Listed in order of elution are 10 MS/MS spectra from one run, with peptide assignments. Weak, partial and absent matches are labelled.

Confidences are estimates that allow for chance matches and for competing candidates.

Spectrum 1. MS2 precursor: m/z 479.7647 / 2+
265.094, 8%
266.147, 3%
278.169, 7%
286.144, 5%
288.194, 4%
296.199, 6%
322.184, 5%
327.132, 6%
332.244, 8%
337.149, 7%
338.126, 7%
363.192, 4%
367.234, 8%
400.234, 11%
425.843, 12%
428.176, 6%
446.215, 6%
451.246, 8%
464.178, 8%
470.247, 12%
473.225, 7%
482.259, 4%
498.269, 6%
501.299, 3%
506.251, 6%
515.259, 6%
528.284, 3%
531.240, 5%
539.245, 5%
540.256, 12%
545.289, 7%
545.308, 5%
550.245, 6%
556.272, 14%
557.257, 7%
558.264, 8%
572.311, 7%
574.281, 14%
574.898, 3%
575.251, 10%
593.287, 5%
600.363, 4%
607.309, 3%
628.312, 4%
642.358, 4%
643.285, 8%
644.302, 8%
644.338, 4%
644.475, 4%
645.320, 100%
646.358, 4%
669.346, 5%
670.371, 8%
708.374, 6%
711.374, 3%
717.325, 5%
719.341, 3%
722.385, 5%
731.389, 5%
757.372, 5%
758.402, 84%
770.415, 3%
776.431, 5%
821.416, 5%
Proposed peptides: {"TVIAQT[Dehydrated]DTK": "65%", "TVIAQTDT[Dehydrated]K": "15%", "TVIAQTD[Dehydrated]TK": "5%", "another sequence or form": "15%"}
The peaks do not settle the modification site.
Matched peaks (best match): 363.192 y3; 574.281 y5; 645.320 y6; 758.402 y7; 711.374 b7; 556.272 y5-18; 557.257 y5-17; 296.199 b3-18; 367.234 b4-18; 327.132 int. QT[Dehydrated]D; 428.176 int. QT[Dehydrated]DT

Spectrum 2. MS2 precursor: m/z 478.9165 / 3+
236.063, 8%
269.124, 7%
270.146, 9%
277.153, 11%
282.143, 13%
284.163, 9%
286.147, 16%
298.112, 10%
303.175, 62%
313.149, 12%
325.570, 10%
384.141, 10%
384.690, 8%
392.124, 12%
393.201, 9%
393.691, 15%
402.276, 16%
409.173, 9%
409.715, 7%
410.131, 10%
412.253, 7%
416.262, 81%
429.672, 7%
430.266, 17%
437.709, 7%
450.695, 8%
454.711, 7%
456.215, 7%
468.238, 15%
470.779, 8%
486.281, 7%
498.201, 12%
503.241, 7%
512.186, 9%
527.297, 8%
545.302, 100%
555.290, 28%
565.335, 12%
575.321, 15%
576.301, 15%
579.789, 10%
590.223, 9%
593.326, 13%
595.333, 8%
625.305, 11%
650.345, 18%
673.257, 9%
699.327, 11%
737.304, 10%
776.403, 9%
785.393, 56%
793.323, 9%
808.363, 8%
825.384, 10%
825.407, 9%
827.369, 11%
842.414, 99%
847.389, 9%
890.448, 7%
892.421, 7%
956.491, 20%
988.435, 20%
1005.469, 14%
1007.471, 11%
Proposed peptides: {"KTSIYGGS[Dehydrated]NEIQR": "85%", "another sequence or form": "15%"}
Matched peaks: 303.175 y2; 416.262 y3; 545.302 y4; 785.393 y7; 393.201 y7^2+; 842.414 y8; 1005.469 y9; 503.241 y9^2+; 430.266 b4; 593.326 b5; 650.345 b6; 776.403 b8; 890.448 b9; 286.147 y2-17; 527.297 y4-18; 384.690 y7-17^2+; 825.384 y8-17; 988.435 y9-17; 412.253 b4-18; 575.321 b5-18; 576.301 b5-17; 565.335 a5; 277.153 int. IY; 298.112 int. GGS[Dehydrated]N

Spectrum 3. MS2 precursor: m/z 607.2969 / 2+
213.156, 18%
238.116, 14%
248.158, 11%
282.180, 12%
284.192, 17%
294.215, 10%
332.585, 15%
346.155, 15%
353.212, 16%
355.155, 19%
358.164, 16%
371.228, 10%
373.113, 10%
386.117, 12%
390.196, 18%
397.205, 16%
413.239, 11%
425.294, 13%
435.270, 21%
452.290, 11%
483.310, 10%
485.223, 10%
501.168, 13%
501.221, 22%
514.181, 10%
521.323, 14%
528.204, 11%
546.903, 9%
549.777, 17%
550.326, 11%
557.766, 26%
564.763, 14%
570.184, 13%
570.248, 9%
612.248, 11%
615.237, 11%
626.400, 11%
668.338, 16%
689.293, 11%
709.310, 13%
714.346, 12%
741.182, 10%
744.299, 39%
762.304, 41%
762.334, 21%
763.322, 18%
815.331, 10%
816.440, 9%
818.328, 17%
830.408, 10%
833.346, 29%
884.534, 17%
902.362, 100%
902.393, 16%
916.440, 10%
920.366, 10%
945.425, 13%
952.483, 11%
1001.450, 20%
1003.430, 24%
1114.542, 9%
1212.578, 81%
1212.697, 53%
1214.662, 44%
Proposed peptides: {"VLVS[Dehydrated]APC[Carbamidomethyl]DGADK": "80%", "VLVSAPC[Carbamidomethyl]D[Dehydrated]GADK": "5%"}
The peaks do not settle the modification site.
Matched peaks (best match): 390.196 y4; 762.304 y7; 833.346 y8; 902.362 y9; 1001.450 y10; 501.221 y10^2+; 1114.542 y11; 557.766 y11^2+; 213.156 b2; 452.290 b5; 744.299 y7-18; 815.331 y8-18; 294.215 b3-18; 238.116 int. S[Dehydrated]AP; 282.180 int. LVS[Dehydrated]

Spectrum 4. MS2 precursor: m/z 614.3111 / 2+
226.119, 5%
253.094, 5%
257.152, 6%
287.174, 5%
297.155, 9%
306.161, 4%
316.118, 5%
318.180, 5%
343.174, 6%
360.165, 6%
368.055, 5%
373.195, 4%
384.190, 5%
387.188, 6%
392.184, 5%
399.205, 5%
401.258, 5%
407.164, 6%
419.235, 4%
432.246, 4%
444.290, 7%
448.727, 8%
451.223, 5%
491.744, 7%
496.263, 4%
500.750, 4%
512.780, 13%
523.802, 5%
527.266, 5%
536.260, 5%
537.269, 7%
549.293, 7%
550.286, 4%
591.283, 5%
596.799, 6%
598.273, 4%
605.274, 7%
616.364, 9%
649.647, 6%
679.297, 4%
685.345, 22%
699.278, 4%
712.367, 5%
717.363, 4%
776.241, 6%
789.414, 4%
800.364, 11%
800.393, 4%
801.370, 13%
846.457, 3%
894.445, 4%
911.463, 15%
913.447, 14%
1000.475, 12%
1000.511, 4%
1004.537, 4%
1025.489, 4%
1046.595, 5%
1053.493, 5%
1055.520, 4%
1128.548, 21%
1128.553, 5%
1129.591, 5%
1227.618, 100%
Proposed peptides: {"VGASIDHELMR": "99%"}
Matched peaks: 306.161 y2; 419.235 y3; 685.345 y5; 343.174 y5^2+; 800.364 y6; 913.447 y7; 1000.475 y8; 500.750 y8^2+; 536.260 y9^2+; 1128.548 y10; 1053.493 b10; 527.266 b10^2+; 392.184 y6-17^2+; 448.727 y7-17^2+; 491.744 y8-18^2+; 297.155 b4-18; 387.188 int. ASID

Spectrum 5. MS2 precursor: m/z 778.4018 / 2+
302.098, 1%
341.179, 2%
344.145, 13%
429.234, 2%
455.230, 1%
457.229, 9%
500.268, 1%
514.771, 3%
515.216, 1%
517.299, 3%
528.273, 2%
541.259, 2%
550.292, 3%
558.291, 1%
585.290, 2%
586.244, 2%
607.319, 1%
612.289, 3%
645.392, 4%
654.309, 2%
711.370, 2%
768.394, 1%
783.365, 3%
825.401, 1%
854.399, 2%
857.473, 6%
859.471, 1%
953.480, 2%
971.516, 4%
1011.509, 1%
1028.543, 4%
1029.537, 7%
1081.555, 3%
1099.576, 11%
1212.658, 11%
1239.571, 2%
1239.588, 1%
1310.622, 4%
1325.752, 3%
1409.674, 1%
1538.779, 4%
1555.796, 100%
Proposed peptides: {"DDLIAGNPDKAEAVK": "99%"}
Matched peaks: 517.299 y5; 645.392 y6; 857.473 y8; 429.234 y8^2+; 971.516 y9; 1028.543 y10; 514.771 y10^2+; 1099.576 y11; 550.292 y11^2+; 1212.658 y12; 1325.752 y13; 344.145 b3; 457.229 b4; 528.273 b5; 585.290 b6; 1239.588 b12; 1310.622 b13; 1409.674 b14; 500.268 y5-17; 1011.509 y10-17; 1081.555 y11-18; 1555.796 p; 541.259 int. PDKAE

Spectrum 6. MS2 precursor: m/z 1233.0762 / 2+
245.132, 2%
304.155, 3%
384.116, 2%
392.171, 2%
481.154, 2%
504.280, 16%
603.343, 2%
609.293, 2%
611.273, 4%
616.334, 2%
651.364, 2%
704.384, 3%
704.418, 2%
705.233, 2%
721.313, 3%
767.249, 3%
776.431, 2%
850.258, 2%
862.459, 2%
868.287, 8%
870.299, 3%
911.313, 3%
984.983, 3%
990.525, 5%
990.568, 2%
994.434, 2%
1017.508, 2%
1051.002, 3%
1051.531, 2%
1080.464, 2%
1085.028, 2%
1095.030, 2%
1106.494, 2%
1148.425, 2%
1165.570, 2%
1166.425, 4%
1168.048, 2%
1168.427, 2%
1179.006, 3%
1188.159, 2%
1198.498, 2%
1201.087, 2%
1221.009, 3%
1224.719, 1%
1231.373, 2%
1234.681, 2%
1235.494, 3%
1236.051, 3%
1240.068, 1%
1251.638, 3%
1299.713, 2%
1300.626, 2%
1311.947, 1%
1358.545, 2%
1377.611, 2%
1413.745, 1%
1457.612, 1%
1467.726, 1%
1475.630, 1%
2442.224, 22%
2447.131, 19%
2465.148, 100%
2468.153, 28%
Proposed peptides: {"DYSN[Deamidated]DGGGTPSNPIVQSATVTVER": "85%", "another sequence or form": "15%"}
Matched peaks: 504.280 y4; 603.343 y5; 704.384 y6; 862.459 y8; 990.525 y9; 1299.713 y12; 1413.745 y13; 481.154 b4; 767.249 b8; 868.287 b9; 1166.425 b12; 1475.630 b15; 1085.028 y22-18^2+; 1148.425 b12-18; 1358.545 b14-18; 1457.612 b15-18

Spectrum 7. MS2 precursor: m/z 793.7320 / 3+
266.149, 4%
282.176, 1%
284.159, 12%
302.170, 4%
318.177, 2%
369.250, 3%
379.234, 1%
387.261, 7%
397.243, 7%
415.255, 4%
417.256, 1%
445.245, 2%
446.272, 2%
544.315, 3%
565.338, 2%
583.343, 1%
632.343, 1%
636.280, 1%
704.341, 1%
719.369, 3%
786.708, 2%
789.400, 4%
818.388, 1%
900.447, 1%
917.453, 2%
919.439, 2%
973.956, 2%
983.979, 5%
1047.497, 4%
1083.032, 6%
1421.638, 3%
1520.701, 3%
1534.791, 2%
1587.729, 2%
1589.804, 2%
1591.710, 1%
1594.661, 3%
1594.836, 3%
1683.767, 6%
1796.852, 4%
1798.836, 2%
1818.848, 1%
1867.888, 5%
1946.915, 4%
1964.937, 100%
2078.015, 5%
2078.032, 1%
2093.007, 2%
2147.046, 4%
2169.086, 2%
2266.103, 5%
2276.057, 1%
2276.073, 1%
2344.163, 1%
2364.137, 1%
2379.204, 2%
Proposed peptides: {"LTSLPALYVC[Carbamidomethyl]NVEEASADKGNK": "99%"}
Matched peaks: 318.177 y3; 446.272 y4; 632.343 y6; 719.369 y7; 1421.638 y13; 1520.701 y14; 1683.767 y15; 1796.852 y16; 1867.888 y17; 1964.937 y18; 2078.015 y19; 1083.032 y20^2+; 2266.103 y21; 302.170 b3; 415.255 b4; 583.343 b6; 1946.915 y18-18; 2147.046 y20-18; 284.159 b3-18; 397.243 b4-18; 565.338 b6-18; 387.261 a4; 445.245 int. PALY; 544.315 int. PALYV; 704.341 int. PALYVC[Carbamidomethyl]

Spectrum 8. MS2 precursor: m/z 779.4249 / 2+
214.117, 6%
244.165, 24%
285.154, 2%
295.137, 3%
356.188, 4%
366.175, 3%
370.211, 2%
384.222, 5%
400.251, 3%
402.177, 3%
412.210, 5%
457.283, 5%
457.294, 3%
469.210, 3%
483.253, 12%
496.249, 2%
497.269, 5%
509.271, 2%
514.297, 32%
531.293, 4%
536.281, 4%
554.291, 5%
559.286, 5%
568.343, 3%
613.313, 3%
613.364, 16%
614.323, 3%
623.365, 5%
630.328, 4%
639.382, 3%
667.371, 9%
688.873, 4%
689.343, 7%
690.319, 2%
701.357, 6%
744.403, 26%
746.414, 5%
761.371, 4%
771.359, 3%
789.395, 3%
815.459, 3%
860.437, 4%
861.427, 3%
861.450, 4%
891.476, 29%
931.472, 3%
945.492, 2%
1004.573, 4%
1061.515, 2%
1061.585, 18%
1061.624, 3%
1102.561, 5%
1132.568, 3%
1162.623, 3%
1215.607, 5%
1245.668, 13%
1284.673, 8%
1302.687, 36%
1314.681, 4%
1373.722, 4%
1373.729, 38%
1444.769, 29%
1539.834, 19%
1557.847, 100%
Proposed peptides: {"IAAGT[Dehydrated]TGLFMVGGGVPK": "85%", "another sequence or form": "15%"}
Matched peaks: 244.165 y2; 400.251 y4; 457.283 y5; 514.297 y6; 613.364 y7; 744.403 y8; 891.476 y9; 1004.573 y10; 1061.585 y11; 531.293 y11^2+; 1162.623 y12; 1245.668 y13; 1302.687 y14; 1373.722 y15; 1444.769 y16; 497.269 b6; 554.291 b7; 667.371 b8; 945.492 b10; 1215.607 b14; 1314.681 b15; 614.323 y13-18^2+; 1284.673 y14-18; 536.281 b7-18; 639.382 a8; 1557.847 p; 214.117 int. VGG

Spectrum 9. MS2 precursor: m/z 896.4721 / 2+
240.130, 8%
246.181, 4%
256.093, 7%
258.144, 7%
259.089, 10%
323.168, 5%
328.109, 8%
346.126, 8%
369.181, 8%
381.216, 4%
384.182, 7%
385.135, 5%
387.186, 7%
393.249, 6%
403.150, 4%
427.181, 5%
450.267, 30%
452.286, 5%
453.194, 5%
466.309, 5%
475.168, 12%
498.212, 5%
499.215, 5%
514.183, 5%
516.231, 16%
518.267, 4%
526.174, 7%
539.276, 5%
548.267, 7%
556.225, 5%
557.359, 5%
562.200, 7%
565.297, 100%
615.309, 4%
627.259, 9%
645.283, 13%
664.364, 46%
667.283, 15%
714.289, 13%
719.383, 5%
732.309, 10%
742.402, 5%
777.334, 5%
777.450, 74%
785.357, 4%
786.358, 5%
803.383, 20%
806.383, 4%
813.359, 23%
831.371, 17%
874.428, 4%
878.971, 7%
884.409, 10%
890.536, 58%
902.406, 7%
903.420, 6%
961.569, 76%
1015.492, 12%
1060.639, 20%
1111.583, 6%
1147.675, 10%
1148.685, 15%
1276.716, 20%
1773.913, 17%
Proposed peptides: {"GLSEEESVALLVN[Deamidated]GFVK": "99%"}
Matched peaks: 246.181 y2; 393.249 y3; 450.267 y4; 565.297 y5; 664.364 y6; 777.450 y7; 890.536 y8; 961.569 y9; 1060.639 y10; 1147.675 y11; 1276.716 y12; 258.144 b3; 387.186 b4; 516.231 b5; 732.309 b7; 831.371 b8; 902.406 b9; 1015.492 b10; 548.267 y5-17; 627.259 b6-18; 714.289 b7-18; 813.359 b8-18; 803.383 a8; 346.126 int. SEE; 475.168 int. SEEE; 1148.685 y11 13C

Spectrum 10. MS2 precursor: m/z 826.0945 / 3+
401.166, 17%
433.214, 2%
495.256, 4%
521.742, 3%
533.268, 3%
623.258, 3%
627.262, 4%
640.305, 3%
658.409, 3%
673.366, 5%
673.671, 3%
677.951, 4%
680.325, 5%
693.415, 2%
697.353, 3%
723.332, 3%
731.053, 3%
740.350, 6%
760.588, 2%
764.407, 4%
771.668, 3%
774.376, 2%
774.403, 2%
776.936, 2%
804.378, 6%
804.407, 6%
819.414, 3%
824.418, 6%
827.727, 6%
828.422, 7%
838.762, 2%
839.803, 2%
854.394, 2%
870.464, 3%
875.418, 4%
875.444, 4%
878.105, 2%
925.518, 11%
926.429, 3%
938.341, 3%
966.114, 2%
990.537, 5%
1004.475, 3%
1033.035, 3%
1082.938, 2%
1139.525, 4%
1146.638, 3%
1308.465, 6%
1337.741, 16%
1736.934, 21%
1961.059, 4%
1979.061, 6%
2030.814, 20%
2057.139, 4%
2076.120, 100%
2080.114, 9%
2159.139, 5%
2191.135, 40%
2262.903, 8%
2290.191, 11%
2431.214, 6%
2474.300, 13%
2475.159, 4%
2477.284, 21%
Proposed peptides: {"GEVDPEIWNVPFYGSKPSLTLK": "90%"}
Matched peaks: 658.409 y6; 1337.741 y12; 1736.934 y15; 925.518 y16^2+; 1979.061 y17; 2076.120 y18; 2191.135 y19; 731.053 y19^3+; 2290.191 y20; 401.166 b4; 627.262 b6; 740.350 b7; 926.429 b8; 1139.525 b10; 1961.059 y17-18; 640.305 int. PEIWN

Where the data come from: Derived from Caulobacter vibrioides NA1000. Recorded for this sample: strain: NA1000; material: whole cells. Proteins were proteolysed with trypsin. The experiment used timsTOF Pro as its mass spectrometer.